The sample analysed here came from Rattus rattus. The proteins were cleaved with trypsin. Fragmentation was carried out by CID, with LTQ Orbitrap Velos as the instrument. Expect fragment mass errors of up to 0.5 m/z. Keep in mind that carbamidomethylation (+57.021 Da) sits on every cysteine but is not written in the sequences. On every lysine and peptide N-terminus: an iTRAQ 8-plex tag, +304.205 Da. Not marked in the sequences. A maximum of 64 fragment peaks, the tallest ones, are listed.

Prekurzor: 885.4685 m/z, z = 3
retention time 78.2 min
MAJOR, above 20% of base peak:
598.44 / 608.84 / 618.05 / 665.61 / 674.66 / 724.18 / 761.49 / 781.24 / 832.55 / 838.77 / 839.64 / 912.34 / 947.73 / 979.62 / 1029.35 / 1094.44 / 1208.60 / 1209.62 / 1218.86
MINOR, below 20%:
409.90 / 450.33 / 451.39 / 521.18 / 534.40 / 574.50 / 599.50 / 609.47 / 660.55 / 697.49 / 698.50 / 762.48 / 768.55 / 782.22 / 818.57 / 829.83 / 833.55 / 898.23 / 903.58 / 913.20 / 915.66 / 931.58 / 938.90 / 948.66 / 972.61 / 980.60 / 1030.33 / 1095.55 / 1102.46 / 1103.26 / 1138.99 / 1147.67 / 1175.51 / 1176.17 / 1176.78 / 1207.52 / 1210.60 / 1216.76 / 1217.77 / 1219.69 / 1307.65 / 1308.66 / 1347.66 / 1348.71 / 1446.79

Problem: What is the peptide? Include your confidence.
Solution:
1. RLEDLSESIVNDFAYM[Oxidation]K	near certain, 99%

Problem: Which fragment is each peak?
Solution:
b4 2+	409.90
y1	451.39
b2	574.50
y2	598.44
y2 isotope	599.50
b8 2+	618.05
b9-H2O 2+	665.61
b9 2+	674.66
b10 2+	724.18
y3	761.49
y3 isotope	762.48
b11 2+	781.24
b4	818.57
y4	832.55
y4 isotope	833.55
b12 2+	838.77
b13 2+	912.34
b5	931.58
b14 2+	947.73
y5	979.62
y5 isotope	980.60
b15 2+	1029.35
b7	1147.67
y7	1208.60
y7 isotope	1209.62
b8-H2O	1216.76
b8-H2O isotope	1217.77
y8	1307.65
y8 isotope	1308.66
b10	1446.79

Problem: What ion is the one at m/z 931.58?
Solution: m/z 931.58, ion b5, the first 5 residues (RLEDL), charge 1+.

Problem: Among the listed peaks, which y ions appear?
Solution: y1, y2, y3, y4, y5, y7 and y8.